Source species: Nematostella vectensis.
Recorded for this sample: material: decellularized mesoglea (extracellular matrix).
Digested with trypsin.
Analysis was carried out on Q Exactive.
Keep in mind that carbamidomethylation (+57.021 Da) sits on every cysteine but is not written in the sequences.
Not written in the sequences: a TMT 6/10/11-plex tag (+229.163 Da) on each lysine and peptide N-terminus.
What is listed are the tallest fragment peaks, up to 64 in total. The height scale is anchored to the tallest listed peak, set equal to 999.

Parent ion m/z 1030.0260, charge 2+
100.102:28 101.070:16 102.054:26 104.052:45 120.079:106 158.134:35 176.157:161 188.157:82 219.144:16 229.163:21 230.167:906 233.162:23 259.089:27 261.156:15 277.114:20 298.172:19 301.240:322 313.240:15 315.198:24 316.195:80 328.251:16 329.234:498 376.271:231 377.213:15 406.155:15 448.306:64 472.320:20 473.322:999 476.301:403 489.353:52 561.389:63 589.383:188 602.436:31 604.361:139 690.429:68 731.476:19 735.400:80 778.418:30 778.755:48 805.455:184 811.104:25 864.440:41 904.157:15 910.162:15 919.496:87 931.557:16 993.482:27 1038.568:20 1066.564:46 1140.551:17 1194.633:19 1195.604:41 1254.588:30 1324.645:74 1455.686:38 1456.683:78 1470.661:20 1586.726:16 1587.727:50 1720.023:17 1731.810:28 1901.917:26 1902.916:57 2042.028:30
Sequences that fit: {"VFITDNFEEMMPK": "firm"}
Mods: only the fixed ones
Molecular formula: C88[13C]8H149N17[15N]2O26S2
Error: -9.6 ppm
Share of listed intensity explained: 82%
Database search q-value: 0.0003
Protein: Histidine kinase/HSP90-like ATPase domain-containing protein (NEMVEDRAFT_v1g181671, A7RT97)
Residues: 432-444
Species: Nematostella vectensis
Measured neutral mass: 2058.037 Da
Ions assigned: 102.054 -> Imm-E; 104.052 -> Imm-M; 120.079 -> Imm-F; 230.167 -> intact tag; 233.162 -> int(FI-CO); 259.089 -> int(EE); 261.156 -> int(FI); 277.114 -> int(FE); 301.240 -> a1; 329.234 -> b1; 376.271 -> y1; 406.155 -> int(FEE); 448.306 -> a2; 473.322 -> y2; 476.301 -> b2; 561.389 -> a3; 589.383 -> b3; 604.361 -> y3; 690.429 -> b4; 735.400 -> y4; 805.455 -> b5; 864.440 -> y5; 919.496 -> b6; 993.482 -> y6; 1038.568 -> a7; 1066.564 -> b7; 1140.551 -> y7; 1195.604 -> b8; 1254.588 -> y8; 1324.645 -> b9; 1455.686 -> b10; 1470.661 -> y10; 1586.726 -> b11